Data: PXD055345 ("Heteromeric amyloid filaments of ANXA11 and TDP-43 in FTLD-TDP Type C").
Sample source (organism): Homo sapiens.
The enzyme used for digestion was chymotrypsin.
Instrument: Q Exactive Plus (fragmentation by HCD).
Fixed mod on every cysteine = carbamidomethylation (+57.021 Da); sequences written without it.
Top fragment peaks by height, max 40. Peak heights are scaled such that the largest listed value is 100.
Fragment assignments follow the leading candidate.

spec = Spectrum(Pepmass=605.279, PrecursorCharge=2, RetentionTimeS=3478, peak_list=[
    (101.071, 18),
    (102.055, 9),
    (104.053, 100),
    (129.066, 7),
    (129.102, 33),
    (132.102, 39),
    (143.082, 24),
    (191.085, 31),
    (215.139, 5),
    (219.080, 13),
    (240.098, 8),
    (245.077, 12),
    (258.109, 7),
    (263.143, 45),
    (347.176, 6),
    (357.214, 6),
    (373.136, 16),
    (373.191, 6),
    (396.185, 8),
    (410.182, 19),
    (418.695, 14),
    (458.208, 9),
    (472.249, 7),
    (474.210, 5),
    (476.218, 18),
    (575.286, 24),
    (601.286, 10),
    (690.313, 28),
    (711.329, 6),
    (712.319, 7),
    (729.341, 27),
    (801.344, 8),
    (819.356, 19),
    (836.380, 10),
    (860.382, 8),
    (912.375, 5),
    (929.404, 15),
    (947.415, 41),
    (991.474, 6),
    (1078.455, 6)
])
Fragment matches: 132.102 [y1 +L]; 263.143 [y2 +M]; 991.474 [y8]; 219.080 [b2 +SM]; 347.176 [b3 +K]; 476.218 [b4 +E]; 575.286 [b5 +V]; 690.313 [b6 +D]; 819.356 [b7 +E]; 410.182 [b7 2+]; 947.415 [b8 +Q]; 474.210 [b8 2+]; 1078.455 [b9 +M]; 373.191 [y3-H2O]; 458.208 [b4-H2O]; 801.344 [b7-H2O]; 929.404 [b8-H2O]; 191.085 [a2]; 240.098 [int EQ-H2O]; 245.077 [int DE]; 258.109 [int EQ]; 357.214 [int KEV]; 373.136 [int DEQ]; 101.071 [imm. Q]; 102.055 [imm. E]; 104.053 [imm. M]
Peptide call: SMKEVDEQML
Conf.: 99%
Other possibilities: -
PTMs: none
Theoretical neutral mass: 1208.5417 Da
Explained intensity: 75%
Bond coverage: 8 of 9
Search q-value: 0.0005
Measured neutral mass: 1208.543 Da
Specificity: one end was not made by the enzyme
Order not shown by the fragments: S1-M2